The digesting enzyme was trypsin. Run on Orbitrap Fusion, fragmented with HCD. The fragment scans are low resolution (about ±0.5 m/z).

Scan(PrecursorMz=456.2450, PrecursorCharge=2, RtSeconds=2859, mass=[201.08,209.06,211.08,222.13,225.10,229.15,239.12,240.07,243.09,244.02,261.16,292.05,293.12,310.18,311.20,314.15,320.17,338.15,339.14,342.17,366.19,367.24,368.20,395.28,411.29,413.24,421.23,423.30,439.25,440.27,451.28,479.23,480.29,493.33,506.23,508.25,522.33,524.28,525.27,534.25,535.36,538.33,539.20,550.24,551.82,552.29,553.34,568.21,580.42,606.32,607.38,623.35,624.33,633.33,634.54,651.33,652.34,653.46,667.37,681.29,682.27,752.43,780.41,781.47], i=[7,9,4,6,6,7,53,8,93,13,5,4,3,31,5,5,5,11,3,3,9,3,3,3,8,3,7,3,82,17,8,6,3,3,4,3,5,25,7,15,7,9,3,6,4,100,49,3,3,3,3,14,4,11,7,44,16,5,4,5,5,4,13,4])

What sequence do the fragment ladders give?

A neutral mass of 910.475 Da follows from the precursor at m/z 456.2450 with charge 2+.

b series (read from the N-terminus; start 1.007, a proton):
b2 239.12: +238.11 = a mass that would fit H + T
b3 310.18: +71.06 = A
b4 439.25: +129.07 = E
b5 552.29: +113.04 = L/I
b6 651.33: +99.04 = V
b7 780.41: +129.08 = E
The gap from the last b ion to the whole peptide (MH+, less water) is 113.06, which corresponds to L/I

That gives <gap 238.11>AELVEL; these steps do not settle the rest. L is written for L/I.

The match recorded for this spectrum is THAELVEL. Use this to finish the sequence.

238.11 Da is TH, whose residues add up to 238.107.
The whole peptide comes to 910.476 Da, against 910.475 measured.

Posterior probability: 0.99
Peaks accounted for: 552.29 is b5+; 439.25 is b4+; 239.12 is b2+; 553.34 is b5+ M+1; 651.33 is b6+; 310.18 is b3+; 524.28 is a5+; 440.27 is b4+ M+1; 652.34 is b6+ M+1; 534.25 is b5-H2O+; 623.35 is a6+; 780.41 is b7+; 633.33 is b6-H2O+; 535.36 is b5-H2O+ M+1; 421.23 is b4-H2O+; 261.16 is y2+; 781.47 is b7+ M+1; 211.08 is a2+; 752.43 is a7+; 342.17 is y3-H2O+